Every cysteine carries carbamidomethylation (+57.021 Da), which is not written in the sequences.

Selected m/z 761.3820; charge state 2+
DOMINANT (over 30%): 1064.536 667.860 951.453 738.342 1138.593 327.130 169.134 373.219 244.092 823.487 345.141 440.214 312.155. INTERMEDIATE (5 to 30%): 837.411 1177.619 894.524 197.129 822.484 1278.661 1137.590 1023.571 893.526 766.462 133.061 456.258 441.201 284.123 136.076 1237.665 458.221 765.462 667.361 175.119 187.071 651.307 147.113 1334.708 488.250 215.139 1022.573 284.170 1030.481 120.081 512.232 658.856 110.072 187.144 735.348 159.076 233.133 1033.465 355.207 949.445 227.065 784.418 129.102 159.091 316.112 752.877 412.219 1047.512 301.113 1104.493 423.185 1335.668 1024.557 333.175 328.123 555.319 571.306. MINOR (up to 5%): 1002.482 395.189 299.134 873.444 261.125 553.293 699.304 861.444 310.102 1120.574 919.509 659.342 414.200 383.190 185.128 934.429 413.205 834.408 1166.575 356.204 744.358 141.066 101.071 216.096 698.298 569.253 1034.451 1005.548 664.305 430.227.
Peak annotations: 101.071 -> immonium Q; 136.076 -> immonium Y; 175.119 -> y1; 187.144 -> internal TI-CO; 197.129 -> internal TI-H2O; 215.139 -> internal TI; 216.096 -> a2; 227.065 -> b2-NH3; 244.092 -> b2; 327.130 -> b3-H2O; 345.141 -> b3; 355.207 -> y3-H2O; 373.219 -> y3; 430.227 -> a4; 440.214 -> b4-H2O; 441.201 -> b4-NH3; 458.221 -> b4; 488.250 -> y4; 553.293 -> b5-H2O; 571.306 -> b5; 651.307 -> y5; 738.342 -> y6; 784.418 -> b7; 837.411 -> y7; 934.429 -> y8-NH3; 951.453 -> y8; 1047.512 -> y9-NH3; 1064.536 -> y9; 1177.619 -> y10; 1278.661 -> y11
Likeliest peptide: DQTILNVSYDPTR
How sure: 0.70
Could also be: DQTLLNVSYDPTR [0.25]
Observed mass: 1520.749 Da

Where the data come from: The digestion used trypsin. Spectra were acquired by HCD fragmentation; the instrument was Orbitrap Exploris 480.